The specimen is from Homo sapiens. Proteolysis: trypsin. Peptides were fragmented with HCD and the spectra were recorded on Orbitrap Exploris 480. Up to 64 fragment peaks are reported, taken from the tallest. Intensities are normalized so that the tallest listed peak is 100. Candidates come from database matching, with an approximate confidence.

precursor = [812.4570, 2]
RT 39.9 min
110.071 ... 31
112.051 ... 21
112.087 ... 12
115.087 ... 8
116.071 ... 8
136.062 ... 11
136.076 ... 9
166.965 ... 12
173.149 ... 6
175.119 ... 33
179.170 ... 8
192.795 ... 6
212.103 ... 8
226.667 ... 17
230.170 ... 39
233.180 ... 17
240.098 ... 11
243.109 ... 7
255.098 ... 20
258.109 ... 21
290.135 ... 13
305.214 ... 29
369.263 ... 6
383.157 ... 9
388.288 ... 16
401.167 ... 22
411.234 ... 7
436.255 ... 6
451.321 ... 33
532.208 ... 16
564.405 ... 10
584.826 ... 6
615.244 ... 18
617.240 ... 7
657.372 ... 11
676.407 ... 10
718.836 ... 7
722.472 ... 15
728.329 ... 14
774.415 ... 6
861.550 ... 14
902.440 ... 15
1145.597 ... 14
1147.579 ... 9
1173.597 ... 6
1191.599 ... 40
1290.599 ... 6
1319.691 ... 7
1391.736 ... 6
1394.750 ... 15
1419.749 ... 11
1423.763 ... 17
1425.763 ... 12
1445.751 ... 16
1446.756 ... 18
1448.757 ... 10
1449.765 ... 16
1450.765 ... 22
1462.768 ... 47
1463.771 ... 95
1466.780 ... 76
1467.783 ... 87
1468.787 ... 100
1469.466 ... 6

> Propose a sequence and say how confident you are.
#1 (ac)-TEQMTLRGTLK(tmtpro) 99%

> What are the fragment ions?
- 451.321: y(1)
- 564.405: y(2)
- 722.472: y(4)
- 676.407: y(9)^2+
- 401.167: b(3)
- 532.208: b(4)
- 902.440: b(7)
- 1173.597: b(10)
- 861.550: y(5)-17
- 255.098: b(2)-18
- 383.157: b(3)-18
- 615.244: b(5)-18
- 728.329: b(6)-18
- 116.071: a(1)
- 1145.597: a(10)
- 112.087: immonium R-17
- 305.214: intact tag

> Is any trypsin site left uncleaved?
1 (after R7).

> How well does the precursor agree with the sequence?
Computed m/z 812.4566, giving +0.5 ppm error.

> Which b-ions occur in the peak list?
b3, b4, b7 and b10.

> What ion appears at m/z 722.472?
Ion: y(4). m/z: 722.472. Corresponds to the last 4 residues (GTLK), charge 1+.